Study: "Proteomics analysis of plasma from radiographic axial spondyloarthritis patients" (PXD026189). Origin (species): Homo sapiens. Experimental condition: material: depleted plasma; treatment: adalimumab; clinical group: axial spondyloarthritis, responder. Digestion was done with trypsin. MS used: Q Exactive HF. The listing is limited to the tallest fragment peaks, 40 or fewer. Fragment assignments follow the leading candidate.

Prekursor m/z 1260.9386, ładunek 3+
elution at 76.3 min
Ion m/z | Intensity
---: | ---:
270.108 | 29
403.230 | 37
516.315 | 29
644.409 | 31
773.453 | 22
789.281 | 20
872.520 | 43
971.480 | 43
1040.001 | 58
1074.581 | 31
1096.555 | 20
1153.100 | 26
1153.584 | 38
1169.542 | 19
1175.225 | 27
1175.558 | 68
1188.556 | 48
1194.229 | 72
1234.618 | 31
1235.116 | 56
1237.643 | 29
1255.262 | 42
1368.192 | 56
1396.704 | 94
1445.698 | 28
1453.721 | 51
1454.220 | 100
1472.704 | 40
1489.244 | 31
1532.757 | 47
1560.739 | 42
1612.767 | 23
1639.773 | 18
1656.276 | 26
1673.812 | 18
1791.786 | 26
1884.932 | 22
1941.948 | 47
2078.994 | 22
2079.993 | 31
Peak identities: {"403.230": "y4+", "516.315": "y5+ +L", "644.409": "y6+ +K", "773.453": "y7+ +E", "872.520": "y8+ +V", "1074.581": "y10+ +SD", "1237.643": "y11+ +Y", "1560.739": "y13+ +YC[Carbamidomethyl]", "1673.812": "y14+ +L", "1884.932": "y16+ +PN", "1941.948": "y17+ +G", "971.480": "y17++", "2078.994": "y18+ +H", "1040.001": "y18++", "1096.555": "y19++ +I", "1153.100": "y20++ +L", "1234.618": "y21++ +Y", "1368.192": "y24++ +PGL", "1396.704": "y25++ +G", "1453.721": "y26++ +N", "1489.244": "y27++ +A", "1532.757": "y28++ +S", "1612.767": "y29++ +C[Carbamidomethyl]", "1656.276": "y30++ +S", "1175.225": "y32+++ +PN[Deamidated]", "1194.229": "y33+++ +G", "1255.262": "precursor-NH3+++", "270.108": "internal GPN[Deamidated]", "1175.558": "y32+++ isotope", "1235.116": "y21++ isotope", "1454.220": "y26++ isotope", "2079.993": "y18+ isotope"}
Call: SLGPN[Deamidated]SC[Carbamidomethyl]SANGPGLYLIHGPNLYC[Carbamidomethyl]YSDVEKLNAAK (medium, 65%); alternatively SLGPNSC[Carbamidomethyl]SANGPGLYLIHGPNLYC[Carbamidomethyl]YSDVEKLNAAK selected as M+1 (very low, 25%)
Taxon: Homo sapiens; Neutral mass: 3779.794 Da